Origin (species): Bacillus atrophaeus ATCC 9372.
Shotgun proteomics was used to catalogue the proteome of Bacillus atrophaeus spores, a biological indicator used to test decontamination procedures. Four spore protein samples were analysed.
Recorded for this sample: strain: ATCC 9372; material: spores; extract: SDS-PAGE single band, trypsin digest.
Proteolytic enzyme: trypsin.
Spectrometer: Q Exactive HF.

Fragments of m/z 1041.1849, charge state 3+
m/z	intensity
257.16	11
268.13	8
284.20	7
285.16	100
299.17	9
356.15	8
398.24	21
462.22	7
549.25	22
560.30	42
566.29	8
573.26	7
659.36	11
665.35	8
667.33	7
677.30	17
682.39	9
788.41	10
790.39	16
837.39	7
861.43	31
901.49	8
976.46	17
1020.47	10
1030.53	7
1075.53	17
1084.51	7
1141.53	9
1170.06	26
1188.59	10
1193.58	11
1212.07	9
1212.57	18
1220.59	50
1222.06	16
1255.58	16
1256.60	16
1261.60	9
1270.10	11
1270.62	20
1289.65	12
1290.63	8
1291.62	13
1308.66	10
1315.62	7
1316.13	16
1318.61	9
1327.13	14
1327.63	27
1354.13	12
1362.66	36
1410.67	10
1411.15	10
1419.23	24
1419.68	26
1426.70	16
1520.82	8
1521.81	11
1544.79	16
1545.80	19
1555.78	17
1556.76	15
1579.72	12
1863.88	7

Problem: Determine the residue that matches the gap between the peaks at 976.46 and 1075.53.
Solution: They sit 99.07 apart, and that matches valine (V) (residue mass 99.07).

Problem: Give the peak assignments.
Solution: 462.22 -> y4, 549.25 -> y5, 677.30 -> y6, 790.39 -> y7, 861.43 -> y8, 976.46 -> y9, 1075.53 -> y10, 1188.59 -> y11, 1289.65 -> y12, 1426.70 -> y13, 1555.78 -> y14, 1084.51 -> y19++, 1141.53 -> y20++, 1170.06 -> y21++, 1220.59 -> y22++, 1270.10 -> y23++, 1327.13 -> y24++, 1362.66 -> y25++, 285.16 -> b3, 398.24 -> b4, 682.39 -> b7, 1212.07 -> y22-NH3++, 1261.60 -> y23-NH3++, 1318.61 -> y24-NH3++, 1354.13 -> y25-NH3++, 1410.67 -> y26-NH3++, 268.13 -> b3-NH3, 566.29 -> b6-NH3, 665.35 -> b7-NH3, 257.16 -> a3, 284.20 -> internal AVI, 299.17 -> internal IAN, 1212.57 -> y22-NH3++ 13C, 1327.63 -> y24++ 13C

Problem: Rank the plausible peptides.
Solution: NAVIANVTGNNQEQLEHTIVDAIQSGEEK (very strong)

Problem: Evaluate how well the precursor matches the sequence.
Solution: Compared with the calculated m/z (1041.1847), the error amounts to +0.2 ppm.

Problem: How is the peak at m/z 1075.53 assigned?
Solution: m/z 1075.53 is assigned as y10, that is, the last 10 residues (VDAIQSGEEK), charge 1+.